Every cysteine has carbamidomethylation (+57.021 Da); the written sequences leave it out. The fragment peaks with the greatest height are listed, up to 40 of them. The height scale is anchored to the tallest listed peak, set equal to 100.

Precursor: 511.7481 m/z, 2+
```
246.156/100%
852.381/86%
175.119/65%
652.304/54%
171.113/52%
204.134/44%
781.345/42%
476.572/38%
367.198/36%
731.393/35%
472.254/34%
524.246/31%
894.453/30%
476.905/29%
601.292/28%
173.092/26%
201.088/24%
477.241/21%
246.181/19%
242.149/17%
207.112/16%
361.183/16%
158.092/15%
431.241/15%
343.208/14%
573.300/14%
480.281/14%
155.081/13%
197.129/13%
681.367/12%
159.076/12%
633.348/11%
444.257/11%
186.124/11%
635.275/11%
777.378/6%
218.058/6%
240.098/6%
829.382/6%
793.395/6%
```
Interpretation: GIAEQYDAR
Certainty: confident
Modified residues: none
Error: -1.2 ppm
Intensity explained: 52%
Bond coverage: 7 of 8
From protein: Transcriptional regulator, MarR family (SPO0687, Q5LVL3)
Taxon: Ruegeria pomeroyi
Measured neutral mass: 1021.482 Da
Peak assignments:
* 175.119 = y1+
* 246.156 = y2+
* 361.183 = y3+
* 524.246 = y4+
* 652.304 = y5+
* 781.345 = y6+
* 852.381 = y7+
* 171.113 = b2+
* 242.149 = b3+
* 158.092 = y1-NH3+
* 635.275 = y5-NH3+
* 173.092 = internal AE-CO
* 201.088 = internal AE

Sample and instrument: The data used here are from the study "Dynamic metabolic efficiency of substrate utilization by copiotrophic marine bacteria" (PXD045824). Species in the dataset: Alteromonas macleodii and Ruegeria pomeroyi DSS-3. Conditions of this sample: strain: DSS-3; material: cells; medium: acetate. The proteins were cleaved with trypsin. The instrument was Orbitrap Fusion.